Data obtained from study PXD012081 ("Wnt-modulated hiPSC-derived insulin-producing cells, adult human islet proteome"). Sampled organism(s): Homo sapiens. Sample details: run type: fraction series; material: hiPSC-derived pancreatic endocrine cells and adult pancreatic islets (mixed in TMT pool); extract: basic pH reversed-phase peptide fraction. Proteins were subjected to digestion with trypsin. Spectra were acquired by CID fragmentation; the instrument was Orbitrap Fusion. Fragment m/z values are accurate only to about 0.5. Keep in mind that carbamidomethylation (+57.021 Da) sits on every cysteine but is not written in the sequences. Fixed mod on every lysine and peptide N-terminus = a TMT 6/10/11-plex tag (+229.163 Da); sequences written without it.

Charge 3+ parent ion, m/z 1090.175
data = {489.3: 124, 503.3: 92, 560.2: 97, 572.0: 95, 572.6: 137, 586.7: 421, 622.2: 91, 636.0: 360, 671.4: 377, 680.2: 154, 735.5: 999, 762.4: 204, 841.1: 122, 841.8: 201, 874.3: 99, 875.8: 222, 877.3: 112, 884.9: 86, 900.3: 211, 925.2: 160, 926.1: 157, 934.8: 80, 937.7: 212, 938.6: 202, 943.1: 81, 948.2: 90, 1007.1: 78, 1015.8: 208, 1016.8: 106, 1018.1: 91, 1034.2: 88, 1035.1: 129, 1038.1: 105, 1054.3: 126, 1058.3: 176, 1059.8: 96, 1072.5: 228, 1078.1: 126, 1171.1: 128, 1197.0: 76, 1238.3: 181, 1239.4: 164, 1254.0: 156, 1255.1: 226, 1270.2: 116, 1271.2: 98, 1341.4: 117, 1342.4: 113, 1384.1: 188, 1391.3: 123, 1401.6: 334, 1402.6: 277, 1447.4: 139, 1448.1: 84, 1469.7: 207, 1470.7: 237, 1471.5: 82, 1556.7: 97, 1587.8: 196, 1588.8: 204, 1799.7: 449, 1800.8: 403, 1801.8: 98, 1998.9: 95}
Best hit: CIGPGCCHVAQPDSVYCSNDCILK - 99%
Modified residues: only the fixed ones | Intensity explained: 59% | Backbone bonds with an ion: 15 of 23 | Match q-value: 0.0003 | Source protein: Death-inducer obliterator 1 (DIDO1, Q9BTC0)
Peak assignments:
- y2, 489.3
- b2, 503.3
- b3, 560.2
- b8++, 586.7
- b9++, 636.0
- b10++, 671.4
- b11++, 735.5
- y4, 762.4
- b13++, 841.8
- b6, 874.3
- b14-H2O++, 875.8
- b14++, 884.9
- y13++, 900.3
- b15++, 934.8
- b16-H2O++, 1007.1
- b16++, 1015.8
- b19++, 1197.0
- b20++, 1254.0
- y9, 1401.6
- y9 iso1, 1402.6
- b23++, 1447.4
- b11, 1469.7
- b11 iso1, 1470.7
- y11, 1587.8
- y11 iso1, 1588.8
- y13, 1799.7
- y13 iso1, 1800.8
- y15, 1998.9